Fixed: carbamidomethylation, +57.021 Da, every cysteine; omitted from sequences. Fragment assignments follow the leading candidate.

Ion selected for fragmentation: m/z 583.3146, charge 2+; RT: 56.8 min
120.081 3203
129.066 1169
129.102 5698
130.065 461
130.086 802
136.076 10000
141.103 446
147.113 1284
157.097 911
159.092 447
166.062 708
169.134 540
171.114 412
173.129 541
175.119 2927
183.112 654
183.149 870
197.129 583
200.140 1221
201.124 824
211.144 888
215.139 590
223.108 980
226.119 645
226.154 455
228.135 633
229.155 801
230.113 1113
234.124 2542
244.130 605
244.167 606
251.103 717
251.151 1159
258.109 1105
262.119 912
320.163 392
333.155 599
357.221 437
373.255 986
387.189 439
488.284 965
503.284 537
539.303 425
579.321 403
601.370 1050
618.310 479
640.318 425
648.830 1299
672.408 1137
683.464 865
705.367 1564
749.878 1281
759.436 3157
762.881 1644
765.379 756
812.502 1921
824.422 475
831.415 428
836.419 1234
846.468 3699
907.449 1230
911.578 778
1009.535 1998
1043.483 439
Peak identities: 175.12: y1 | 373.26: y3 | 488.28: y4 | 601.37: y5 | 672.41: y6 | 759.44: y7 | 846.47: y8 | 1009.54: y9 | 157.10: b2 | 320.16: b3 | 129.10: a2 | 223.11: int YS-CO | 251.10: int YS | 387.19: int SAID | 136.08: Y immonium
Rank 1: GVYSSAIDVVR
Confidence in the match: low, 50%
Lower-ranked matches: GVYSSALDVVR (low, 50%)
I/L variants: identical fragment masses.

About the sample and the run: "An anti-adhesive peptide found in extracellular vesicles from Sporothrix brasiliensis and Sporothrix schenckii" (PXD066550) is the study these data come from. The biological source of the sample is Sporothrix sp. Digestion protease: trypsin. Data were collected with HCD fragmentation on Orbitrap Exploris 480.